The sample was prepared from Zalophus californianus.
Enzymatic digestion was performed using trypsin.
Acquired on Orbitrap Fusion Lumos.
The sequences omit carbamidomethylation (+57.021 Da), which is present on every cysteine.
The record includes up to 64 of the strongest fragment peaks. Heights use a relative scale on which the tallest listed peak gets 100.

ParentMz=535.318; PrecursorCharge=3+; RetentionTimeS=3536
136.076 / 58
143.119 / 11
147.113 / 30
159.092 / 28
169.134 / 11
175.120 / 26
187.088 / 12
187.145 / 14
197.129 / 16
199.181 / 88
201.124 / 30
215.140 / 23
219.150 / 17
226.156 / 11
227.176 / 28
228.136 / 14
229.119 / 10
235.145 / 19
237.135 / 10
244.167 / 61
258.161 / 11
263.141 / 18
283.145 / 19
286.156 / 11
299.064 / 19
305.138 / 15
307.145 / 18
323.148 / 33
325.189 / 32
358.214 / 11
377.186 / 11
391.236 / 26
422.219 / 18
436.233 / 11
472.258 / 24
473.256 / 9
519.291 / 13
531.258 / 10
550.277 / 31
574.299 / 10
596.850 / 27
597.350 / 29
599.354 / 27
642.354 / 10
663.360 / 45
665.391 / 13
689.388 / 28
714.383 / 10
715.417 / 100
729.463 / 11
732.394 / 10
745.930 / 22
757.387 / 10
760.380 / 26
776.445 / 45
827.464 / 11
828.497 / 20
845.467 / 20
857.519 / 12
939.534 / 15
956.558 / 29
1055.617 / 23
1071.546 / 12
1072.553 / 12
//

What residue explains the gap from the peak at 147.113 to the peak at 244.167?
The observed gap, 97.054, agrees with the residue mass of proline (P), 97.053.

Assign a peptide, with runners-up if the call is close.
LLGQHVQIPVQFPK
How sure: high

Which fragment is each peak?
147.113	y(1)
199.181	a(2)
226.156	y(2)-H2O
227.176	b(2)
244.167	y(2)
323.148	GQH internal
325.189	PVQ internal
358.214	y(6)++
391.236	y(3)
422.219	GQHV internal
436.233	LGQH internal
472.258	PVQF internal
519.291	y(4)
596.850	y(10)++
597.350	y(10)++ isotope
689.388	y(12)++
715.417	y(6)
745.930	y(13)++
776.445	b(7)
828.497	y(7)
939.534	y(8)-NH3
956.558	y(8)

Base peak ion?
That peak, m/z 715.417, is y(6): the last 6 residues (PVQFPK), charge 1+.

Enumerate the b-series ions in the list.
b2 and b7.

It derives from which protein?
Glutathione S-transferase kappa (GSTK1, A0A6J2BHU0), residues 72 to 85.

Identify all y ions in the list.
y1, y2, y3, y4, y6, y7, y8, y10, y12 and y13.